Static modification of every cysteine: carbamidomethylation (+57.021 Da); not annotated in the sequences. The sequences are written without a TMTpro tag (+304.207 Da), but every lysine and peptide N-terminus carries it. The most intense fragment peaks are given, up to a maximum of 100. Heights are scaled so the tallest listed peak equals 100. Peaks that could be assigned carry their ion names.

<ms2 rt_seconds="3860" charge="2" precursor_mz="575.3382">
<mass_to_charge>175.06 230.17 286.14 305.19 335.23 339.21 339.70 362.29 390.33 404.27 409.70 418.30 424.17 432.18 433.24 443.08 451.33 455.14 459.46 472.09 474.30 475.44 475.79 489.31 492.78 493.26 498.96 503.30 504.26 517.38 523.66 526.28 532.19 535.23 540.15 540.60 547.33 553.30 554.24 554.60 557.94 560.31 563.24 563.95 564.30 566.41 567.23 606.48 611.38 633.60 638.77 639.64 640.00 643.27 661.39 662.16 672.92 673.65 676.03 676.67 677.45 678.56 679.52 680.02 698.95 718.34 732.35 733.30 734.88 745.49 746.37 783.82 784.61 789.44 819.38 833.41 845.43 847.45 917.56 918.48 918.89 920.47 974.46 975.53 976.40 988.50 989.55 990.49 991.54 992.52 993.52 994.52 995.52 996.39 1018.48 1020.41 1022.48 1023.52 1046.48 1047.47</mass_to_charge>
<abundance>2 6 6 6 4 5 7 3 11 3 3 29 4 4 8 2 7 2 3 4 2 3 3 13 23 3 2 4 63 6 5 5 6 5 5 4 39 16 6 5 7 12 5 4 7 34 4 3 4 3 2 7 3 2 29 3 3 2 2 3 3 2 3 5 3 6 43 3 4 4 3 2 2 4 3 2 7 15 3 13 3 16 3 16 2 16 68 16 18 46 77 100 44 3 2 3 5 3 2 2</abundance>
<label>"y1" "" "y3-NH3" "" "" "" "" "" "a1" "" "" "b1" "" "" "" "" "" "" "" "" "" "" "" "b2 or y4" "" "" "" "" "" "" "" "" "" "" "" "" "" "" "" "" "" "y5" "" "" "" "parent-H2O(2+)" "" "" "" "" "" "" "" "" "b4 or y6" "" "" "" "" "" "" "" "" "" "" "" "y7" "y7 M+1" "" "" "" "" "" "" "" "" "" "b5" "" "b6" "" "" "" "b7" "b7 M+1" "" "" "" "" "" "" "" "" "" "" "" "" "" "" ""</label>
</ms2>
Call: IATAWAGR (99%)
Chemical formula: C46[13C]7H85N13[15N]2O13; Monoisotopic mass: 1148.6627 Da; Precursor mass error: -0.7 ppm; Cleavages seen: 5 of 7; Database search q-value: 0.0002; Source protein: Pseudouridine-5'-phosphate glycosidase (psuG, A0A291Q5A5); Residues: 294-301

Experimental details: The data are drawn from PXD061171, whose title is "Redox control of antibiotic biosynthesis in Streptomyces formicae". Derived from Streptomyces formicae. The sample: material: whole-cell biomass; medium: SFM agar; time: 5 days growth. Digestion enzyme: trypsin. The fragmentation method was CID, and the measurements were made on Orbitrap Eclipse. Fragments were measured at unit resolution, so match them within 0.5 m/z.